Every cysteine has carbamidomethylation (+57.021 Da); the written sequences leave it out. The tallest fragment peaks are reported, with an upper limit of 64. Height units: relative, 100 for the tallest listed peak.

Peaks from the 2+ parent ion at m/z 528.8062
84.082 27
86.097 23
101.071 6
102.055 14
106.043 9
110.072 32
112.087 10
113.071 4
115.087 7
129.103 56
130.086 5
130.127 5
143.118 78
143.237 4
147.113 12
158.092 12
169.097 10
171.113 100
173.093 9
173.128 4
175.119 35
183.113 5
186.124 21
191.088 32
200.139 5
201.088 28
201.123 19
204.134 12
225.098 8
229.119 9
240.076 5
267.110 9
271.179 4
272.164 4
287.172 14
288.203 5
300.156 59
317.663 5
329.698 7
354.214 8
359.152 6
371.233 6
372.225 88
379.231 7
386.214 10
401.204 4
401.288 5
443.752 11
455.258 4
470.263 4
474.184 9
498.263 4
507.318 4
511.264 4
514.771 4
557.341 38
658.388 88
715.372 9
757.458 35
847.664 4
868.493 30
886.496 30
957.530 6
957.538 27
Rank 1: VAEVTGKPAGK, near certain, 99%
PTMs: none; Chemical formula: C46H81N13O15; Calculated monoisotopic mass: 1055.5975 Da; Precursor error: +0.3 ppm; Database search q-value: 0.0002; Protein match: AAA ATPase forming ring-shaped complexes (arc, A0ABY3ZAC1); Residues: 294-304; Protein's organism: Streptomyces rimosus; Measured neutral mass: 1055.598 Da
Labelled peaks: 84.082: imm. K-NH3 | 102.055: imm. E | 129.103: y1-H2O | 130.086: y1-NH3 | 143.118: a2 | 147.113: y1 | 169.097: internal-PA | 171.113: b2 | 173.093: internal-AE-CO | 173.128: internal-VT-CO | 183.113: internal-VT-H2O | 186.124: y2-H2O | 201.088: internal-AE | 201.123: internal-VT | 204.134: y2 | 229.119: internal-EV | 272.164: a3 | 287.172: internal-TGK | 300.156: b3 | 329.698: y7(2+) | 354.214: y4-H2O | 372.225: y4 | 379.231: y8(2+) | 401.204: internal-AEVT | 443.752: y9(2+) | 470.263: y10-H2O(2+) | 557.341: y6 | 658.388: y7 | 757.458: y8 | 868.493: y9-H2O | 886.496: y9 | 957.538: y10

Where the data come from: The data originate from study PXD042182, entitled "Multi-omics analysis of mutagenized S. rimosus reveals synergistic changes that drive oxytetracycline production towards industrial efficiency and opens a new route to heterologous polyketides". Organism(s): Streptomyces rimosus subsp. rimosus. Enzyme: trypsin. The instrument used was Q Exactive HF. Charge deconvolution was applied to those fragments whose charge was readable.